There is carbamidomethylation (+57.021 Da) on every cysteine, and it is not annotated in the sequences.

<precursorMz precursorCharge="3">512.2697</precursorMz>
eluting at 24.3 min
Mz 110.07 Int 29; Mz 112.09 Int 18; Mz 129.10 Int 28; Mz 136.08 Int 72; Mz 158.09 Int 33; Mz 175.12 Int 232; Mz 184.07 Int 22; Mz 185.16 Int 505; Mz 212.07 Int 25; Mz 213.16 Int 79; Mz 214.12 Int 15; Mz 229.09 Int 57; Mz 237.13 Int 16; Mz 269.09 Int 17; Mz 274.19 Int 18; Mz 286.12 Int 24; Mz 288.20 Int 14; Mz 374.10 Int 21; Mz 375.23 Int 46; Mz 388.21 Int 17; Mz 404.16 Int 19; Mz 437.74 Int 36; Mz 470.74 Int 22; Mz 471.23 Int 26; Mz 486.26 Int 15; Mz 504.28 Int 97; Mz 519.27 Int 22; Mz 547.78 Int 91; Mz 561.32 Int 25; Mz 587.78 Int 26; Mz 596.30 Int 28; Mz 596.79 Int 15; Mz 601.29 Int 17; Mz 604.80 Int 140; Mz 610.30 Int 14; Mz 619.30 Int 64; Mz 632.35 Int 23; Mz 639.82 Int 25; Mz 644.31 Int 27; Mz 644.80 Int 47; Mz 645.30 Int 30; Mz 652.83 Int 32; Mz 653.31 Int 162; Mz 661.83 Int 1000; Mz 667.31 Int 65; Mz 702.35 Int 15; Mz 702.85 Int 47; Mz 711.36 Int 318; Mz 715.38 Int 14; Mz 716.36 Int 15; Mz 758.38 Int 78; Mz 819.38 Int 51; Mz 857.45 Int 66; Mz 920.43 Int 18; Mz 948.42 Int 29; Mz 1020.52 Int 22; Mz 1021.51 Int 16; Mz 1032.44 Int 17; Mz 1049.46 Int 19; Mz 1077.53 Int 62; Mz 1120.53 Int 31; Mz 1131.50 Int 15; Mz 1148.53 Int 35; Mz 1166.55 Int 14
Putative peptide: LVNNGYVRDETVR
Assignment confidence: firm, 99%
Other possibilities: n/a
Formula: C65H107N21O22
Monoisotopic mass: 1533.7900 Da
Intensity explained: 81%
Bond coverage: 12 of 12
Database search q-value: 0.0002
Species: Homo sapiens
Neutral mass: 1533.787 Da
Specificity: one end was not made by the enzyme
Stretches of unproven order: none
Marked peaks:
112.09	imm R-NH3
136.08	imm Y
158.09	y1-NH3+
175.12	y1+
185.16	a2+
213.16	b2+
214.12	VN internal
229.09	NN internal
274.19	y2+
286.12	NNG internal
375.23	y3+
388.21	y6++
437.74	y7++
486.26	y4-H2O+
504.28	y4+
519.27	y8++
547.78	y9++
596.30	y10-NH3++
601.29	y5-H2O+
604.80	y10++
619.30	y5+
644.31	b6-NH3+
652.83	y11-H2O++
653.31	y11-NH3++
661.83	y11++
702.35	y12-H2O++
702.85	y12-NH3++
711.36	y12++
758.38	y6-NH3+
857.45	y7-NH3+
1020.52	y8-NH3+
1077.53	y9-NH3+

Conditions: Sample origin: Homo sapiens. Conditions of this sample: material: urine; method: Orbitrap Exploris 480, FAIMS 3 compensation voltages, 180 min gradient. Proteins were cut into peptides with trypsin. Fragmentation was done with HCD.